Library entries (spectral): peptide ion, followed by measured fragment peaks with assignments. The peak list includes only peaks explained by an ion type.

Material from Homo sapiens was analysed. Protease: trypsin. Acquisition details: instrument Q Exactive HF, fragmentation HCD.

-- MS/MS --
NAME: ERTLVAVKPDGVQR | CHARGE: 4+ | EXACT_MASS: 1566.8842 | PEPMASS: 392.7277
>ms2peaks
143.118 Th, 12 internal VA-CO
171.113 Th, 6 internal VA
175.119 Th, 6 y1+
213.087 Th, 1 internal PD
226.155 Th, 1 internal KP
228.171 Th, 7 internal VK
268.141 Th, 6 b2-H2O+
269.125 Th, 6 b2-NH3+
270.109 Th, 2 internal PDG
286.151 Th, 13 b2+
303.178 Th, 12 y2+
336.178 Th, 9 y6++
359.204 Th, 9 a3+
369.188 Th, 15 b3-H2O+
387.199 Th, 28 b3+
398.204 Th, 2 internal KPDG
400.225 Th, 26 y7++
402.246 Th, 1 y3+
442.243 Th, 1 y4-NH3+
449.759 Th, 2 y8++
459.268 Th, 33 y4+
472.288 Th, 23 a4+
482.273 Th, 13 b4-H2O+
485.278 Th, 14 y9++
500.283 Th, 61 b4+
534.812 Th, 4 y10++
557.271 Th, 1 y5-NH3+
571.356 Th, 5 a5+
574.295 Th, 10 y5+
581.340 Th, 1 b5-H2O+
599.351 Th, 7 b5+
653.338 Th, 4 y6-H2O+
654.326 Th, 5 y6-NH3+
670.386 Th, 2 b6+
671.347 Th, 100 y6+
741.460 Th, 1 a7+
769.459 Th, 2 b7+
799.442 Th, 8 y7+
898.514 Th, 1 y8+
Confidence: 99%